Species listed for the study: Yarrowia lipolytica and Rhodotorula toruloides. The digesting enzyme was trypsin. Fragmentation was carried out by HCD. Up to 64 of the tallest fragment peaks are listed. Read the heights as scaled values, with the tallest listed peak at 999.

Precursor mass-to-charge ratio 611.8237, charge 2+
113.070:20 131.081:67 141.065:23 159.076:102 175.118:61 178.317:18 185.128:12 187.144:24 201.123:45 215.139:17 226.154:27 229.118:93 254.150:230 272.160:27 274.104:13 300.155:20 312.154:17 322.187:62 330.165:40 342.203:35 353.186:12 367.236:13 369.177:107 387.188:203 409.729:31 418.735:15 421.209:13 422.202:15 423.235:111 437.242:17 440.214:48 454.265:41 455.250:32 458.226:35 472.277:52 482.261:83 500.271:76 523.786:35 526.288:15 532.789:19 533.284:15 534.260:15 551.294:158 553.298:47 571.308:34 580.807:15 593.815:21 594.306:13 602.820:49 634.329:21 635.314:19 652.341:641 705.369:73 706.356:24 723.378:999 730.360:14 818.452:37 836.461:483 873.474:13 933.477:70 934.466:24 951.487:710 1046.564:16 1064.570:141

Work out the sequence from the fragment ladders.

The neutral mass calculated from the precursor m/z 611.8237 and charge 2+ is 1221.633 Da.

For the y series, read from the C-terminus and start from water plus a proton (19.018):
y1 175.118: +156.100 = R
y2 322.187: +147.069 = F
y3 423.235: +101.048 = T
y4 551.294: +128.059 = Q
y5 652.341: +101.047 = T
y6 723.378: +71.037 = A
y7 836.461: +113.083 = L/I
y8 951.487: +115.026 = D
y9 1064.570: +113.083 = L/I
Gap between the last y ion and the whole peptide (MH+): 158.07 = a gap that may be A + S, or G + T (this step gives no order)

b ladder, starting at 1.007 for a proton, read from the N-terminus:
b2 159.076: +158.069 = a gap that may be A + S, or G + T (this step gives no order)
b3 272.160: +113.084 = L/I
b4 387.188: +115.028 = D
b5 500.271: +113.083 = L/I
b6 571.308: +71.037 = A

Sequence with mass gaps: <158.069>LDLATQTFR. L = Leu or Ile.

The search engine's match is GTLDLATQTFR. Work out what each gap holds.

Gap 158.069 -> GT (158.069)
Calculated mass 1221.635 Da; observed 1221.633 Da.

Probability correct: 0.99
Ion assignments: a2 = 131.081; b2-H2O = 141.065; b2 = 159.076; y1 = 175.118; internal LA = 185.128; internal TL-CO = 187.144; internal LD-CO = 201.123; internal TL = 215.139; internal LD = 229.118; b3-H2O = 254.150; b3 = 272.160; internal DLA = 300.155; internal TLD-H2O = 312.154; y2 = 322.187; internal TLD = 330.165; internal LDL = 342.203; y6-H2O++ = 353.186; b4-H2O = 369.177; b4 = 387.188; y7-H2O++ = 409.729; y7++ = 418.735; y3 = 423.235; a5 = 472.277; b5-H2O = 482.261; b5 = 500.271; y9-H2O++ = 523.786; y9++ = 532.789; y4-H2O = 533.284; y4 = 551.294; b6-H2O = 553.298; b6 = 571.308; precursor-H2O++ = 602.820; y5-H2O = 634.329; y5-NH3 = 635.314; y5 = 652.341; y6-H2O = 705.369; y6-NH3 = 706.356; y6 = 723.378; y7-H2O = 818.452; y7 = 836.461; y8-H2O = 933.477; y8-NH3 = 934.466; y8 = 951.487; y9-H2O = 1046.564; y9 = 1064.570